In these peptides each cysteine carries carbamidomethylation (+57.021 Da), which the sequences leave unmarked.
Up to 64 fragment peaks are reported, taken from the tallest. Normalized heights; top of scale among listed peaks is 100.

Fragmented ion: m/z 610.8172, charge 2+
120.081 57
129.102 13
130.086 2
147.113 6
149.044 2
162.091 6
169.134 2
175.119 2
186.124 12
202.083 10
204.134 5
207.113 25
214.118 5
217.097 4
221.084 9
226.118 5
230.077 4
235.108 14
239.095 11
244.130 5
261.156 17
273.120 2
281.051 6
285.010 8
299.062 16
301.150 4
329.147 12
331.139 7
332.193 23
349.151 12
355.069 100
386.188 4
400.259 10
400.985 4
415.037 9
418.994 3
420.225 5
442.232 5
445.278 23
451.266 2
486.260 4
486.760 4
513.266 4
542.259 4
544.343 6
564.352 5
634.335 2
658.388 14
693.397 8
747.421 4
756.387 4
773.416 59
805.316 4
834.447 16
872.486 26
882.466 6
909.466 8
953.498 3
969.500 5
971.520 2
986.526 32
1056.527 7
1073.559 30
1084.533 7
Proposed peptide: FSNVDNVLANK (99%)
Modifications: none
Formula: C53H85N15O18
Neutral mass: 1219.620 Da
Order taken from the database: none
Ion assignments: imm(F) at 120.081 | y1-H2O at 129.102 | y1-NH3 at 130.086 | y1 at 147.113 | internal NV-CO at 186.124 | internal SN at 202.083 | a2 at 207.113 | internal NV at 214.118 | b2-H2O at 217.097 | internal DN at 230.077 | b2 at 235.108 | y2-NH3 at 244.130 | y2 at 261.156 | internal SNV at 301.150 | internal NVD at 329.147 | b3-H2O at 331.139 | y3 at 332.193 | b3 at 349.151 | internal DNVL at 442.232 | y4 at 445.278 | y5 at 544.343 | y6 at 658.388 | y7-NH3 at 756.387 | y7 at 773.416 | y8 at 872.486 | y9-NH3 at 969.500 | y9 at 986.526 | y10 at 1073.559

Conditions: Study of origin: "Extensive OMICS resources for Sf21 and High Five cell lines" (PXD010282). The study covers Spodoptera frugiperda and Trichoplusia ni. Experimental condition: strain: High Five; material: cells; extract: tryptic peptides, high pH reversed-phase prefractionated; method: MaxQuant Andromeda peak list, HCD FTMS. Peptides were generated by digestion with trypsin. The software merged each recognised isotope cluster into one peak at charge 1.